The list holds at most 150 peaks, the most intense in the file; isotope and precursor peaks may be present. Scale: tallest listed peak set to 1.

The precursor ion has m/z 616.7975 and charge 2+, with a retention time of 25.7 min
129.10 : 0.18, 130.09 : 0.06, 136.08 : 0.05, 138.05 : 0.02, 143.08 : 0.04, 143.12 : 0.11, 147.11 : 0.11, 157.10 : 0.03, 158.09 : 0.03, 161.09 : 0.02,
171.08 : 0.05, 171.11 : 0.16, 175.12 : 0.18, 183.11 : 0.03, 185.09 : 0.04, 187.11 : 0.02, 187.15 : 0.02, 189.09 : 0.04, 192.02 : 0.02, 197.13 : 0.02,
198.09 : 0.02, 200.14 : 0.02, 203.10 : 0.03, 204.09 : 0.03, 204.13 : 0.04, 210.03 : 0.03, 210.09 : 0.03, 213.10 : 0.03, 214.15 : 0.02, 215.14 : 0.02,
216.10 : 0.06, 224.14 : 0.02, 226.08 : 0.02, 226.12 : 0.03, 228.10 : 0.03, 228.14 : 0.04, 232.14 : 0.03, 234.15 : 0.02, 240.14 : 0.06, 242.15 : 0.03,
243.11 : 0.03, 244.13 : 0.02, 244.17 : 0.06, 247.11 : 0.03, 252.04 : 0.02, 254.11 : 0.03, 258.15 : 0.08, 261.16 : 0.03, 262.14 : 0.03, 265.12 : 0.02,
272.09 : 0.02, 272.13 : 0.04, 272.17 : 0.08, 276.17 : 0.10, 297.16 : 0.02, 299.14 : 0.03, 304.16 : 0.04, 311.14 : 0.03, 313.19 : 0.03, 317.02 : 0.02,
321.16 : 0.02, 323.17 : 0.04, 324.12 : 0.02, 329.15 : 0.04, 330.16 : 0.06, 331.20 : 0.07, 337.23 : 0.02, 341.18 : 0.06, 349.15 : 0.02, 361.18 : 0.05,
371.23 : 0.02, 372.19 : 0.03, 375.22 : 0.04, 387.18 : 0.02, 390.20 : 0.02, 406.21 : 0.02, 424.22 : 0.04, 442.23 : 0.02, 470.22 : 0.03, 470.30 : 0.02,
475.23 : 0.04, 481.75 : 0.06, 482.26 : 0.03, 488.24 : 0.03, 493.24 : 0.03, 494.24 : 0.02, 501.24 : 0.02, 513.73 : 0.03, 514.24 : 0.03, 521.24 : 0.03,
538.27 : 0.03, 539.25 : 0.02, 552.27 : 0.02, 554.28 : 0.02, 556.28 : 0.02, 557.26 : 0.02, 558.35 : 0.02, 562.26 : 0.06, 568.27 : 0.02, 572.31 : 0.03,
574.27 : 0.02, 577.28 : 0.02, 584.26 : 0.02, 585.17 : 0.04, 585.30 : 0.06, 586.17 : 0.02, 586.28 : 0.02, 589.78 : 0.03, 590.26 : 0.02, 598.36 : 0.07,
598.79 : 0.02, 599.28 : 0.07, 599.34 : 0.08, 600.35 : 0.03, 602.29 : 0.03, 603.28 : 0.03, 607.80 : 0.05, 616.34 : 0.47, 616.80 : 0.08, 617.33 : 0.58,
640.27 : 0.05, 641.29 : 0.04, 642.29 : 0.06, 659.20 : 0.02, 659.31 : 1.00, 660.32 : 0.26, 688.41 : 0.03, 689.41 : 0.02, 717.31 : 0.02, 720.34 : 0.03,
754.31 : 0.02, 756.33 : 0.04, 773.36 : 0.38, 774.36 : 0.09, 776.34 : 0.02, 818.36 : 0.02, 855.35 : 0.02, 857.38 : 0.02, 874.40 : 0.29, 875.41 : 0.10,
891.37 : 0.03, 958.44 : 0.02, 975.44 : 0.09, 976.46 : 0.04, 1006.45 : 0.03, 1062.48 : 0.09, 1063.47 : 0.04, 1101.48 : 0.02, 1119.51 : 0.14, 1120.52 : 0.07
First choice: LGSTTNPSNE[Carbamidomethyl]R - 75%
Fragment annotation:
m/z 143.12: a2
m/z 157.10: int. PS-CO
m/z 158.09: y1-NH3
m/z 161.09: int. ST-CO
m/z 171.08: int. ST-H2O
m/z 171.11: b2
m/z 175.12: y1
m/z 185.09: int. PS
m/z 189.09: int. ST
m/z 198.09: int. TN-H2O
m/z 203.10: int. TT
m/z 216.10: int. TN
m/z 240.14: b3-H2O
m/z 258.15: b3
m/z 299.14: int. NPS
m/z 321.16: y5-H2O²⁺
m/z 330.16: y5²⁺
m/z 341.18: b4-H2O
m/z 361.18: y2
m/z 387.18: y6²⁺
m/z 442.23: b5-H2O
m/z 475.23: y3
m/z 556.28: b6-H2O
m/z 557.26: b6-NH3
m/z 562.26: y4
m/z 607.80: parent-H2O²⁺
m/z 616.80: parent²⁺
m/z 642.29: y5-NH3
m/z 659.31: y5
m/z 660.32: y5 M+1
m/z 756.33: y6-NH3
m/z 773.36: y6
m/z 774.36: y6 M+1
m/z 857.38: y7-NH3
m/z 874.40: y7
m/z 875.41: y7 M+1
m/z 975.44: y8
m/z 976.46: y8 M+1
m/z 1062.48: y9
m/z 1119.51: y10
m/z 1120.52: y10 M+1

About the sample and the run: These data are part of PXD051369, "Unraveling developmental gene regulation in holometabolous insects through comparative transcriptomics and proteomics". The origin of the sample is Bombyx mori. Sample details: material: whole animal; time: pupa, day 3 post-pupation; stage: pupa. The proteins underwent trypsin digestion. Setup: Orbitrap Exploris 480, HCD.